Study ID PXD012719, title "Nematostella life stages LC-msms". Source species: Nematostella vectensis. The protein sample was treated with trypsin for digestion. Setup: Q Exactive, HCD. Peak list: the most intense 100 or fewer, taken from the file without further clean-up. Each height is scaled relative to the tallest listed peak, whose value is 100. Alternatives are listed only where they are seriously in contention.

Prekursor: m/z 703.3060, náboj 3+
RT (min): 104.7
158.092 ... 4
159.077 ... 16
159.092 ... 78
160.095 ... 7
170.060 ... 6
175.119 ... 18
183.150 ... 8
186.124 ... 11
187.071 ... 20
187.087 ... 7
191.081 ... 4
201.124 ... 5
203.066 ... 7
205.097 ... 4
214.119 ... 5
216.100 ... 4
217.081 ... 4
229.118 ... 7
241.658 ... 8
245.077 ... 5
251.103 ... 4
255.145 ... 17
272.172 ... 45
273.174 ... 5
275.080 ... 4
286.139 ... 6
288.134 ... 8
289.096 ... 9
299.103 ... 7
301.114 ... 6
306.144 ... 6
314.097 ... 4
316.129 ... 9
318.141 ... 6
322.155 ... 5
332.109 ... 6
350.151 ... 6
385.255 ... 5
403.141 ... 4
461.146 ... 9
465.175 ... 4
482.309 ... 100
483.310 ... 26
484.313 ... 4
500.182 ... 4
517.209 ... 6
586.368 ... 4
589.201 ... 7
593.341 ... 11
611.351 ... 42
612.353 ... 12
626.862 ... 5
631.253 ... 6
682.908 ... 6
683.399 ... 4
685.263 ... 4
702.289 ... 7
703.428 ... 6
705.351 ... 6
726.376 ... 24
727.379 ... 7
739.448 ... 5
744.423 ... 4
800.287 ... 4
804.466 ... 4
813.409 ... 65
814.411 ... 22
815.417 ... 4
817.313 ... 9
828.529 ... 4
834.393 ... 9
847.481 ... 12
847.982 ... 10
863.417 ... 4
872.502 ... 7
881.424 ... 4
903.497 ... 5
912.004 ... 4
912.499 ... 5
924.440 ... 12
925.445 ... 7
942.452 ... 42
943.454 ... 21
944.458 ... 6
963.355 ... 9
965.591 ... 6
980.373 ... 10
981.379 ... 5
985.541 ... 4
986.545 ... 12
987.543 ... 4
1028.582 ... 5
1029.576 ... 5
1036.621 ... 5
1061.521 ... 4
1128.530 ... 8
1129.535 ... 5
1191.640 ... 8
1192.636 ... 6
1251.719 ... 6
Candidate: DANC[+57.0215]QLDYWESDEPIPR
Chance of being right: 0.99
Error: +0.4 ppm
Matched intensity: 75%
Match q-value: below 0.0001
Protein match: Glyoxylate reductase/hydroxypyruvate reductase (NEMVEDRAFT_v1g185114, A7S382)
Protein positions: 21-37
Species: Nematostella vectensis
Neutral mass: 2106.896 Da
Order not shown by the fragments: D1-A2, L6-D7
Matched peaks:
  158.092 y1-NH3
  159.077 a2
  159.092 imm. W
  160.095 imm. W 13C
  175.119 y1
  187.071 b2
  201.124 internal LD-CO
  203.066 internal SD
  217.081 internal ES
  229.118 internal LD
  241.658 y4++
  245.077 internal DE
  255.145 y2-NH3
  272.172 y2
  273.174 y2 13C
  275.080 internal NC[+57.0215]
  288.134 internal WE-CO
  289.096 internal C[+57.0215]Q
  301.114 b3
  314.097 internal ESD-H2O
  316.129 internal WE
  322.155 internal YW-CO
  332.109 internal ESD
  350.151 internal YW
  385.255 y3
  403.141 internal NC[+57.0215]Q
  461.146 b4
  465.175 internal DYW
  482.309 y4
  483.310 y4 13C
  484.313 y4 13C2
  517.209 internal C[+57.0215]QLD
  589.201 b5
  593.341 y5-H2O
  611.351 y5
  612.353 y5 13C
  685.263 b6-NH3
  726.376 y6
  727.379 y6 13C
  800.287 b7-NH3
  813.409 y7
  814.411 y7 13C
  815.417 y7 13C2
  817.313 b7
  924.440 y8-H2O
  925.445 y8-H2O 13C
  942.452 y8
  943.454 y8 13C
  944.458 y8 13C2
  963.355 b8-NH3
  980.373 b8
  981.379 b8 13C
  1128.530 y9
  1129.535 y9 13C